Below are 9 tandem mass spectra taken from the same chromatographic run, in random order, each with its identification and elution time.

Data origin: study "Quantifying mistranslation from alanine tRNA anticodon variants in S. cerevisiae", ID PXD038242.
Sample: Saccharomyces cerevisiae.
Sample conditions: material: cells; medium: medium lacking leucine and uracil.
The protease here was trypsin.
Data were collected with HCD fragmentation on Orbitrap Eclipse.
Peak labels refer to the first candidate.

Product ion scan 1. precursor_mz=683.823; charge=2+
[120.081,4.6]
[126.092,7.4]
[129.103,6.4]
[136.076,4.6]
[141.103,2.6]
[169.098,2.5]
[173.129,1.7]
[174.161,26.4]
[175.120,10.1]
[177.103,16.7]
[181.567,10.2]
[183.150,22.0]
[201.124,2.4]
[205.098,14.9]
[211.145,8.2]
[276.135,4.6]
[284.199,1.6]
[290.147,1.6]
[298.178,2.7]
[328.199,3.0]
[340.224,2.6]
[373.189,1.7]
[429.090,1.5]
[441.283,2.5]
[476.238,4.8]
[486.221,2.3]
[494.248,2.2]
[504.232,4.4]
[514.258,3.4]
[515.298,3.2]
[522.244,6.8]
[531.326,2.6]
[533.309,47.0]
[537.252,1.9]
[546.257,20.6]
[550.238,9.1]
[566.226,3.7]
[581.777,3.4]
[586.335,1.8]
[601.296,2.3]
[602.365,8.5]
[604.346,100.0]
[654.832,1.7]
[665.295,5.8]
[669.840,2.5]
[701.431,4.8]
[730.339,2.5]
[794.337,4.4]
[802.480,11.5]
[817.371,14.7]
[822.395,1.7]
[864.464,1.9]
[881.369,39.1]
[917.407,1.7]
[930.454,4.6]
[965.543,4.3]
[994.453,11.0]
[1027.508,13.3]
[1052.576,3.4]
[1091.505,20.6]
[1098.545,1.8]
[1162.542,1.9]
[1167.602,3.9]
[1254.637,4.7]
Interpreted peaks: [(175.120, "y(1)"), (290.147, "y(2)"), (566.226, "y(4)"), (665.295, "y(5)"), (794.337, "y(6)"), (881.369, "y(7)"), (994.453, "y(8)"), (1091.505, "y(9)"), (546.257, "y(9)++"), (1162.542, "y(10)"), (581.777, "y(10)++"), (205.098, "b(2)"), (276.135, "b(3)"), (373.189, "b(4)"), (601.296, "y(5)-CH4SO"), (730.339, "y(6)-CH4SO"), (817.371, "y(7)-CH4SO"), (930.454, "y(8)-CH4SO"), (1027.508, "y(9)-CH4SO"), (514.258, "y(9)-CH4SO++"), (537.252, "y(9)-H2O++"), (1098.545, "y(10)-CH4SO"), (177.103, "a(2)"), (298.178, "int PIS"), (120.081, "imm. F")]
Assignment: GFAPISEVM(ox)EDR (firm)
RT: 46.6 min

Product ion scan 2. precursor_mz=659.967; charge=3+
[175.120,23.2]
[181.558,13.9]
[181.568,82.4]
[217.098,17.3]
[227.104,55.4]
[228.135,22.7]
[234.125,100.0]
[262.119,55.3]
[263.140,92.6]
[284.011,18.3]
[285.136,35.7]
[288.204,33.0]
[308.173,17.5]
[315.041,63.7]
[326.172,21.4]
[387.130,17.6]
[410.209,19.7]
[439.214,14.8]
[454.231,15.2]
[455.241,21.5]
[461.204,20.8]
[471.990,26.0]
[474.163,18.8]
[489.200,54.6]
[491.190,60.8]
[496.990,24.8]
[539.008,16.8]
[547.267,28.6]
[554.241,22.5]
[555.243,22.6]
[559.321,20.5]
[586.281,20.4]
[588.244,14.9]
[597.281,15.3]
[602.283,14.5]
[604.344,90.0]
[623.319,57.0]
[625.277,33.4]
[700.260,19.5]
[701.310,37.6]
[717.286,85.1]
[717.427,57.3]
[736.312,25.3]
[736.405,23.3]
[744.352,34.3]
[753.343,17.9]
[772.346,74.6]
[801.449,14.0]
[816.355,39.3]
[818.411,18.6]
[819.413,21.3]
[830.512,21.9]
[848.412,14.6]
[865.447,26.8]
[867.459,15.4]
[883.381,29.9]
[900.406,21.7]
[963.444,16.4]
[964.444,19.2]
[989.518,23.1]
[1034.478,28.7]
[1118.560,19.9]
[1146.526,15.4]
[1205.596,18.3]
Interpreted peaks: [(263.140, "y(2)"), (410.209, "y(3)"), (547.267, "y(4)"), (848.412, "y(6)"), (963.444, "y(7)"), (1034.478, "y(8)"), (744.352, "y(12)++"), (262.119, "b(2)"), (491.190, "b(4)"), (588.244, "b(5)"), (717.286, "b(6)"), (816.355, "b(7)"), (474.163, "b(4)-NH3"), (700.260, "b(6)-NH3"), (234.125, "a(2)"), (326.172, "int PEV"), (439.214, "int MK(ac)H"), (454.231, "int PEVQ"), (455.241, "int K(ac)HF"), (554.241, "int DMK(ac)H"), (586.281, "int MK(ac)HF"), (964.444, "y(7) M+1")]
Assignment: NFNDPEVQADMK(ac)HFPF (firm)
RT: 79.5 min

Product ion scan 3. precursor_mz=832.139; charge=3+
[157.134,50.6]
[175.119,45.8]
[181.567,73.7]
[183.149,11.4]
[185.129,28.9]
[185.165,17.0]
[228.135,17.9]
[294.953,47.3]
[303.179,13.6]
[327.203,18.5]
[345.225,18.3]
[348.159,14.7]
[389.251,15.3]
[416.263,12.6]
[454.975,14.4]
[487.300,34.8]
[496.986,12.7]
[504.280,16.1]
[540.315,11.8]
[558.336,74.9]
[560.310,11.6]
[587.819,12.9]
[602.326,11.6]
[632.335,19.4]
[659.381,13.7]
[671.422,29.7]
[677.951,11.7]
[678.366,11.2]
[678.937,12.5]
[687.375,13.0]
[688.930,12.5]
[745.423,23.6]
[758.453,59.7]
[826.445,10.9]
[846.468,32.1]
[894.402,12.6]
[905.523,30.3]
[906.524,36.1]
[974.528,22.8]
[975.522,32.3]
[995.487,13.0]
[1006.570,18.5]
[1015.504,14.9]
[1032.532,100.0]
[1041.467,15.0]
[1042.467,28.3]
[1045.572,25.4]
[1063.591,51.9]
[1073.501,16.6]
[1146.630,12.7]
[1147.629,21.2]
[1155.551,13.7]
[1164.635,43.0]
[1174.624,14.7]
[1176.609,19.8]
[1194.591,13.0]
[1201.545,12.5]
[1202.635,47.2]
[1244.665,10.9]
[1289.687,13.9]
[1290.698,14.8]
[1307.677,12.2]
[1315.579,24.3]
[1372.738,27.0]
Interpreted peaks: [(175.119, "y(1)"), (389.251, "y(3)"), (504.280, "y(4)"), (632.335, "y(5)"), (745.423, "y(6)"), (846.468, "y(7)"), (975.522, "y(8)"), (1032.532, "y(9)"), (1202.635, "y(10)"), (1372.738, "y(11)"), (327.203, "b(3)"), (540.315, "b(5)"), (1015.504, "y(9)-NH3"), (678.366, "y(11)-NH3++"), (1006.570, "b(10)-NH3"), (185.165, "a(2)")]
Assignment: IVNVNPLVSSVK(ac)K(ac)GETLQDTIR (good)
RT: 82.4 min

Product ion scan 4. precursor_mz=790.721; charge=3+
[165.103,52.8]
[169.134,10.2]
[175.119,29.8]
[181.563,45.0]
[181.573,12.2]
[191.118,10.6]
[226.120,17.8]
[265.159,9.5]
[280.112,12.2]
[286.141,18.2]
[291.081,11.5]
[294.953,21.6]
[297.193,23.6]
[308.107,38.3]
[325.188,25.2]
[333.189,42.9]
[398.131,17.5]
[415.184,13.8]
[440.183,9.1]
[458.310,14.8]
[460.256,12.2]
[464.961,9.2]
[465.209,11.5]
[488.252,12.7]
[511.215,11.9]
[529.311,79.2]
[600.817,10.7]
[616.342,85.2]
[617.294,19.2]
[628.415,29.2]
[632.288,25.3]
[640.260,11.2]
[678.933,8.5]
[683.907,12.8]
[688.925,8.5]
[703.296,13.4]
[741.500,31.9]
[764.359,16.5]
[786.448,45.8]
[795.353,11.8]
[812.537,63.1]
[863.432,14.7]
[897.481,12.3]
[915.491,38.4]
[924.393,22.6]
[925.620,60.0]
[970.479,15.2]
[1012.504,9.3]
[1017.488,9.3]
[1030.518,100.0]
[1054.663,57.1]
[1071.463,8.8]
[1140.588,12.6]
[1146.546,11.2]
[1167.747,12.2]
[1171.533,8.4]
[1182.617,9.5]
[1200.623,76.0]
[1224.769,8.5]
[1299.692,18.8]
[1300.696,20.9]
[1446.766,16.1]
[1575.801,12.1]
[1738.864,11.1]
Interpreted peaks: [(175.119, "y(1)"), (333.189, "y(3)"), (529.311, "y(5)"), (265.159, "y(5)++"), (616.342, "y(6)"), (786.448, "y(7)"), (915.491, "y(8)"), (1030.518, "y(9)"), (1200.623, "y(10)"), (600.817, "y(10)++"), (1299.692, "y(11)"), (1446.766, "y(12)"), (1575.801, "y(13)"), (1738.864, "y(14)"), (308.107, "b(2)"), (632.288, "b(6)"), (795.353, "b(7)"), (924.393, "b(8)"), (1071.463, "b(9)"), (897.481, "y(8)-H2O"), (1012.504, "y(9)-H2O"), (1182.617, "y(10)-H2O"), (280.112, "a(2)"), (226.120, "int PAG"), (286.141, "int K(ac)D"), (325.188, "int PAGV"), (415.184, "int K(ac)DE"), (440.183, "int YEF"), (488.252, "int PAGVY"), (617.294, "int PAGVYE"), (1300.696, "y(11) M+1")]
Assignment: FC(cam)PAGVYEFVK(ac)DEK(ac)SPVGTR (good)
RT: 79.4 min

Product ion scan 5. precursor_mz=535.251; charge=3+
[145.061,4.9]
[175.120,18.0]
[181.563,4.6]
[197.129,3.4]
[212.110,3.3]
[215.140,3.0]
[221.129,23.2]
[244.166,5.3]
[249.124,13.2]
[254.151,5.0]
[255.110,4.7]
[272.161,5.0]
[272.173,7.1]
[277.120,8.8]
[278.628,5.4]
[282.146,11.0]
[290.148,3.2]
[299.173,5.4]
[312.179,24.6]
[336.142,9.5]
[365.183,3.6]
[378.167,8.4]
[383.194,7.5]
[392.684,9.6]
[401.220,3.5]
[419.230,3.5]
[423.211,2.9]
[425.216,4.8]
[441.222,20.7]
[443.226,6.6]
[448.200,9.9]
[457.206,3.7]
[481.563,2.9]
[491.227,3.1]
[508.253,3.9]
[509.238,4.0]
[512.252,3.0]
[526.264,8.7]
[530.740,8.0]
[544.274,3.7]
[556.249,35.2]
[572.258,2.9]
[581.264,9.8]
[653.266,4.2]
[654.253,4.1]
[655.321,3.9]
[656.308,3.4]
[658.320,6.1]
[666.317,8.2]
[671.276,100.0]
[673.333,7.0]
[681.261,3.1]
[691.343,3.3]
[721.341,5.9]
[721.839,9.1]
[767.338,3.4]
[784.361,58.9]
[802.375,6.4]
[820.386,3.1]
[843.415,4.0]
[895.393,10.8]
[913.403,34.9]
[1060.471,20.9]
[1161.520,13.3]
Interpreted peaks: [(175.120, "y(1)"), (312.179, "y(2)"), (441.222, "y(3)"), (556.249, "y(4)"), (278.628, "y(4)++"), (671.276, "y(5)"), (336.142, "y(5)++"), (784.361, "y(6)"), (392.684, "y(6)++"), (913.403, "y(7)"), (457.206, "y(7)++"), (1060.471, "y(8)"), (530.740, "y(8)++"), (1161.520, "y(9)"), (581.264, "y(9)++"), (666.317, "y(10)++"), (145.061, "b(2)"), (443.226, "b(4)"), (544.274, "b(5)"), (691.343, "b(6)"), (820.386, "b(7)"), (423.211, "y(3)-H2O"), (212.110, "y(3)-H2O++"), (653.266, "y(5)-H2O"), (654.253, "y(5)-NH3"), (767.338, "y(6)-NH3"), (895.393, "y(7)-H2O"), (448.200, "y(7)-H2O++"), (572.258, "y(9)-H2O++"), (721.341, "y(11)-H2O++"), (721.839, "y(11)-NH3++"), (255.110, "b(3)-H2O"), (425.216, "b(4)-H2O"), (526.264, "b(5)-H2O"), (673.333, "b(6)-H2O"), (802.375, "b(7)-H2O"), (221.129, "int TF-CO"), (244.166, "int K(ac)T-CO"), (249.124, "int TF"), (254.151, "int K(ac)T-H2O"), (272.161, "int K(ac)T"), (277.120, "int FE"), (299.173, "int QK(ac)"), (378.167, "int TFE"), (401.220, "int K(ac)TF-H2O"), (419.230, "int K(ac)TF")]
Assignment: GSQK(ac)TFEIDDEHR (firm)
RT: 31.5 min

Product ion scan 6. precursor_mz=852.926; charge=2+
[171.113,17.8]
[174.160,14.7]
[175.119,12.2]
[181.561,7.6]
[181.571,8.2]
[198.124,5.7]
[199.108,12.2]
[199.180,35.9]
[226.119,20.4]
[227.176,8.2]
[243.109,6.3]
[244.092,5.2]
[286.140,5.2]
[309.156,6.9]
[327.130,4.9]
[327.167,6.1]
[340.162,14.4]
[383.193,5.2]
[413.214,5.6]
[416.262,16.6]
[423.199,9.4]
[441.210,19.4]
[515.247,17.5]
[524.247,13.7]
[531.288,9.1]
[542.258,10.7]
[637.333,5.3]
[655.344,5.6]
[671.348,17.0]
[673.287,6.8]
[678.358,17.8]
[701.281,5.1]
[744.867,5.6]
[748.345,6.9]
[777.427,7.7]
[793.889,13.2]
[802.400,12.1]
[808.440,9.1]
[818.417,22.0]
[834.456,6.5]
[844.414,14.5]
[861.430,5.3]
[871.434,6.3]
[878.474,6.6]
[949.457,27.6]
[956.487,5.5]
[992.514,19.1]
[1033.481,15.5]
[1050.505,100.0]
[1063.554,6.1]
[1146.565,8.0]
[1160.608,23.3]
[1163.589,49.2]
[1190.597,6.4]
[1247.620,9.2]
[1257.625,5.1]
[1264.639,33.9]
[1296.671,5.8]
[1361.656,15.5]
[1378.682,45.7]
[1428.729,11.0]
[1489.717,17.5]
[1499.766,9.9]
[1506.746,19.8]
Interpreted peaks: [(515.247, "y(4)"), (671.348, "y(5)"), (818.417, "y(6)"), (949.457, "y(7)"), (1050.505, "y(8)"), (1163.589, "y(9)"), (1264.639, "y(10)"), (1378.682, "y(11)"), (1506.746, "y(12)"), (802.400, "y(13)++"), (199.108, "b(2)"), (327.167, "b(3)"), (441.210, "b(4)"), (542.258, "b(5)"), (655.344, "b(6)"), (1190.597, "b(10)"), (286.140, "y(2)-NH3"), (1033.481, "y(8)-NH3"), (1146.565, "y(9)-NH3"), (1247.620, "y(10)-NH3"), (1361.656, "y(11)-NH3"), (1489.717, "y(12)-NH3"), (744.867, "y(12)-H2O++"), (793.889, "y(13)-NH3++"), (309.156, "b(3)-H2O"), (423.199, "b(4)-H2O"), (524.247, "b(5)-H2O"), (637.333, "b(6)-H2O"), (171.113, "a(2)"), (413.214, "a(4)"), (844.414, "parent-NH3++"), (198.124, "int PQ-CO"), (226.119, "int PQ"), (243.109, "int QN"), (340.162, "int PQN"), (383.193, "int PDK(ac)")]
Assignment: TPQNTITMFRPDK(ac)N (firm)
RT: 51.9 min

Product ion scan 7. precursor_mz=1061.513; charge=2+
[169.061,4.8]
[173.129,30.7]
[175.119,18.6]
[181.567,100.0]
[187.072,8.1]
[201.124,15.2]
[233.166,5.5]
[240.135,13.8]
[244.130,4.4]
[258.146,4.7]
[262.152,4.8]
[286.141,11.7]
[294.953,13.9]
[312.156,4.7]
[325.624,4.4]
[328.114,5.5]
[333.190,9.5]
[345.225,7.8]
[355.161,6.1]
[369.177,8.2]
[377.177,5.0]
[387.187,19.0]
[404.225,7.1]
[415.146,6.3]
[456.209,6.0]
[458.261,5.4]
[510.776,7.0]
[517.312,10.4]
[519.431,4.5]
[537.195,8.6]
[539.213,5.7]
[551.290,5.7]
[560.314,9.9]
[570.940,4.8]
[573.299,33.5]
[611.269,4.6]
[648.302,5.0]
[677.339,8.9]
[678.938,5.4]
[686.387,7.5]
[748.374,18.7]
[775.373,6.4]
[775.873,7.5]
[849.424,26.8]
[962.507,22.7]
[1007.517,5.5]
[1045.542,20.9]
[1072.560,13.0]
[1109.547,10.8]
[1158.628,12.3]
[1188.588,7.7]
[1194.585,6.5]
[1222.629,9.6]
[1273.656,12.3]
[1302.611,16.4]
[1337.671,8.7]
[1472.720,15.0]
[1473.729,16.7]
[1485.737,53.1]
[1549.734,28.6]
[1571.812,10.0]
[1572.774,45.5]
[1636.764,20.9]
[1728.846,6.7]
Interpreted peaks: [(175.119, "y(1)"), (262.152, "y(2)"), (333.190, "y(3)"), (404.225, "y(4)"), (517.312, "y(5)"), (677.339, "y(6)"), (748.374, "y(7)"), (849.424, "y(8)"), (962.507, "y(9)"), (1109.547, "y(10)"), (1222.629, "y(11)"), (1337.671, "y(12)"), (1549.734, "y(14)"), (775.373, "y(14)++"), (1636.764, "y(15)"), (201.124, "b(2)"), (387.187, "b(4)"), (1045.542, "y(10)-CH4SO"), (1158.628, "y(11)-CH4SO"), (1273.656, "y(12)-CH4SO"), (1485.737, "y(14)-CH4SO"), (1572.774, "y(15)-CH4SO"), (312.156, "b(3)-H2O"), (369.177, "b(4)-H2O"), (173.129, "a(2)"), (244.130, "int GVS"), (286.141, "int VEG"), (328.114, "int PDD"), (415.146, "int SPDD"), (775.873, "y(14)++ M+1")]
Assignment: TVEGVSPDDLM(ox)LTAC(cam)LAASR (firm)
RT: 68.4 min

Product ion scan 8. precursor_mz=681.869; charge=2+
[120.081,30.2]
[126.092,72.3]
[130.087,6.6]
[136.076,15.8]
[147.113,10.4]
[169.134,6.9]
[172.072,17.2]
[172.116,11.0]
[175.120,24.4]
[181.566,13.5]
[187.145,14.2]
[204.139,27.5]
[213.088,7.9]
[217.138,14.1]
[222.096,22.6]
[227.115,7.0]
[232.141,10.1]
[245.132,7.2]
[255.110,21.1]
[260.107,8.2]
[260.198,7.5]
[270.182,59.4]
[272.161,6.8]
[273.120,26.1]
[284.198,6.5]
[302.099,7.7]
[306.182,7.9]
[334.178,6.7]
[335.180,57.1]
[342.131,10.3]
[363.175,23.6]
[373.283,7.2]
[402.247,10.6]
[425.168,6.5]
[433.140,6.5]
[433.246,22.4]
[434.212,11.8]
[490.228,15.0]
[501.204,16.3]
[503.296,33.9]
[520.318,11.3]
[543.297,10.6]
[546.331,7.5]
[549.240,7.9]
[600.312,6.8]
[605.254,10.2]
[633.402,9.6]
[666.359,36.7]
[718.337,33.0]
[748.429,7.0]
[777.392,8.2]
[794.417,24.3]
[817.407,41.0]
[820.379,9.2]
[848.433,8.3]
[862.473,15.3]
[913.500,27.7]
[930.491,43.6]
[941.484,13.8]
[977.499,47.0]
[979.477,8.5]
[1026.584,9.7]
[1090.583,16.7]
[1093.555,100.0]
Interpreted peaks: [(175.120, "y(1)"), (490.228, "y(4)"), (605.254, "y(5)"), (718.337, "y(6)"), (817.407, "y(7)"), (930.491, "y(8)"), (1093.555, "y(9)"), (270.182, "b(2)"), (433.246, "b(3)"), (546.331, "b(4)"), (273.120, "y(2)-NH3"), (126.092, "imm. K(ac)-NH3"), (136.076, "imm. Y")]
Assignment: VK(ac)YLVLDEADR (firm)
RT: 56.1 min

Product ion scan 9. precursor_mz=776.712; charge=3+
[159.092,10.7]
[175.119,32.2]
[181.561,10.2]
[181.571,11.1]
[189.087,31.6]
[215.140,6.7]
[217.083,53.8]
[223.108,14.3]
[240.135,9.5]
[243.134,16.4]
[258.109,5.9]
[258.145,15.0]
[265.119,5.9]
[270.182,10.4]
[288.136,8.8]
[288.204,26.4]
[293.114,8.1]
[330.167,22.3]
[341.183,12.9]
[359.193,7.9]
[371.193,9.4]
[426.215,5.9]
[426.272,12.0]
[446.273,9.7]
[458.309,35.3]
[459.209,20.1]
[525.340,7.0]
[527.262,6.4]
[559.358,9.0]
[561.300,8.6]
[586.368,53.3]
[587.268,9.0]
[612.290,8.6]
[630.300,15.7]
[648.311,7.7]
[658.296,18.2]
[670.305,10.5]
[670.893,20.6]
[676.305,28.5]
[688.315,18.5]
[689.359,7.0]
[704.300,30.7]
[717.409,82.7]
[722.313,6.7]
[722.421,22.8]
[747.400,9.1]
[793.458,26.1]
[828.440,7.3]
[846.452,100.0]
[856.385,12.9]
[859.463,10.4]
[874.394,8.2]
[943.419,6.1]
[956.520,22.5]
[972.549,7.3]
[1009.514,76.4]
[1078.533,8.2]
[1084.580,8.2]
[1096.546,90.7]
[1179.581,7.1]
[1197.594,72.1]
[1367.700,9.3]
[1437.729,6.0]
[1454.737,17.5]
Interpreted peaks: [(175.119, "y(1)"), (288.204, "y(2)"), (458.309, "y(3)"), (586.368, "y(4)"), (717.409, "y(5)"), (846.452, "y(6)"), (1009.514, "y(7)"), (1096.546, "y(8)"), (1197.594, "y(9)"), (1367.700, "y(10)"), (1454.737, "y(11)"), (217.083, "b(2)"), (330.167, "b(3)"), (459.209, "b(4)"), (587.268, "b(5)"), (688.315, "b(6)"), (874.394, "b(7)"), (828.440, "y(6)-H2O"), (1078.533, "y(8)-H2O"), (1179.581, "y(9)-H2O"), (670.305, "b(6)-H2O"), (856.385, "b(7)-H2O"), (943.419, "b(8)-H2O"), (189.087, "a(2)"), (215.140, "int EL-CO"), (240.135, "int SK(ac)-H2O"), (243.134, "int EL"), (258.109, "int EQ"), (258.145, "int SK(ac)"), (265.119, "int YE-CO"), (288.136, "int TW"), (293.114, "int YE"), (341.183, "int SK(ac)T-H2O"), (359.193, "int SK(ac)T"), (371.193, "int LEQ"), (159.092, "imm. W")]
Assignment: SELEQTWSK(ac)TSYEMQK(ac)LR (good)
RT: 73.6 min